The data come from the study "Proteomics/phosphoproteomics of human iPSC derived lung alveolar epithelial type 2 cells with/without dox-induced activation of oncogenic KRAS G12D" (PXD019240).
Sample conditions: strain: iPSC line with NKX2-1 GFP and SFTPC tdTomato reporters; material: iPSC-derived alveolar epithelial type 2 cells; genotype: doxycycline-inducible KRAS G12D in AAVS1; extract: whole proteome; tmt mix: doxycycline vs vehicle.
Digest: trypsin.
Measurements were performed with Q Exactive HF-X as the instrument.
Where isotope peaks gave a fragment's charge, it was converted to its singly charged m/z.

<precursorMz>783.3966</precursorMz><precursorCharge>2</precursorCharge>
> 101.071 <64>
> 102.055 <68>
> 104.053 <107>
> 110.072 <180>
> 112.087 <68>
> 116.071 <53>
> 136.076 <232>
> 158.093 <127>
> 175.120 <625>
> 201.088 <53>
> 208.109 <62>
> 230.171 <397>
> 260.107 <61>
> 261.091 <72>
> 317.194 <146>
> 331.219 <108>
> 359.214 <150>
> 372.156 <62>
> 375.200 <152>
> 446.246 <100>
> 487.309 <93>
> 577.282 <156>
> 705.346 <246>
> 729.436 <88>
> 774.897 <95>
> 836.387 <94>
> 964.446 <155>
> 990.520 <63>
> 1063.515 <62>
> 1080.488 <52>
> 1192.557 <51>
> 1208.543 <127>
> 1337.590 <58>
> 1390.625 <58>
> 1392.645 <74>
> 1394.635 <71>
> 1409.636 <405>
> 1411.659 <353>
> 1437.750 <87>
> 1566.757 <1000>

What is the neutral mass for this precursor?
Mass (neutral) 1564.779 Da, computed as (m/z − 1.00728) × 2.

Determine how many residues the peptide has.
A total of 11 residues.

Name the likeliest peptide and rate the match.
EK(tmt)LEMEMEAAR [near certain]

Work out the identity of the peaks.
a1 = 102.06, imm M = 104.05, imm R-NH3 = 112.09, y1-NH3 = 158.09, y1 = 175.12, tag ion = 230.17, y3 = 317.19, b2 = 487.31, y5 = 577.28, b4 = 729.44

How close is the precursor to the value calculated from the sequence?
Against the calculated m/z of 783.3969, the error is -0.4 ppm.

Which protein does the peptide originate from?
Non-POU domain-containing octamer-binding protein (NONO, Q15233), residues 294 to 304.

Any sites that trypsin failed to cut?
1, after K2.

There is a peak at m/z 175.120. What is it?
The peak at m/z 175.120 is assigned to y1, which represents the last residue (R), charge 1+.